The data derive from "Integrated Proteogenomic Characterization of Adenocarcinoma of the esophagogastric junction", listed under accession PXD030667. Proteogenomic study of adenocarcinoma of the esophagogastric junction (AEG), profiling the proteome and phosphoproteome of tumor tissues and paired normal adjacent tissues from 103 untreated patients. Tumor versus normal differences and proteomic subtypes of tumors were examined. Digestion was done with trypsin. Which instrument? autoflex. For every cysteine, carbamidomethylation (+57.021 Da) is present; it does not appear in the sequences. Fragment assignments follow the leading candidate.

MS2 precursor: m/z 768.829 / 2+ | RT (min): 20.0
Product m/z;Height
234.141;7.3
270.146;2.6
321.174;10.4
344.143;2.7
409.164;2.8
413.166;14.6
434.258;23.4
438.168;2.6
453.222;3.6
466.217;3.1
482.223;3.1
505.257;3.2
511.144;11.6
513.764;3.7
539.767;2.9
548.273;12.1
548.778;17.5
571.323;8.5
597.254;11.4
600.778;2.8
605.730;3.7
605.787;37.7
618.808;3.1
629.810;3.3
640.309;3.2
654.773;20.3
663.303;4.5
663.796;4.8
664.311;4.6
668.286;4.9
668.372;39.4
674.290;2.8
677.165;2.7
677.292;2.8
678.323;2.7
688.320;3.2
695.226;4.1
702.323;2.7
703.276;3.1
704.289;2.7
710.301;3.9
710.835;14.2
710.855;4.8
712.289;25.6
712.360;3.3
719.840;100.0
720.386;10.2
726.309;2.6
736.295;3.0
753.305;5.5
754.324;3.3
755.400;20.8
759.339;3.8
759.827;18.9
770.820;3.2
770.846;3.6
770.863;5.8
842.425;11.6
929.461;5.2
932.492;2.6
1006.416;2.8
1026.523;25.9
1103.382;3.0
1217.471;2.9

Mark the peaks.
y2+ = 234.14; y3+ = 321.17; y4+ = 434.26; y5+ = 571.32; y6+ = 668.37; y7+ = 755.40; y8+ = 842.43; y9+ = 929.46; y10+ = 1026.52; y10++ = 513.76; y11++ = 597.25; y12++ = 654.77; y13++ = 712.29; b3+ = 344.14; b4+ = 511.14; b6+ = 695.23; b10+ = 1103.38; y10-NH3++ = 505.26; y11-H3PO4++ = 548.27; y12-H3PO4++ = 605.79; y13-H3PO4++ = 663.30; y13-H2O++ = 703.28; b4-H3PO4+ = 413.17; p-H3PO4++ = 719.84; p-H2O++ = 759.83

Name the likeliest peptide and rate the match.
IDDS[Phospho]PSSSPHLSSK (high, 99%)

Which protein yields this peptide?
Breakpoint cluster region protein (BCR, P11274), residues 456 to 469.

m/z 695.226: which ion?
m/z 695.226 is assigned as b6+, that is, the first 6 residues (IDDSPS), charge 1+.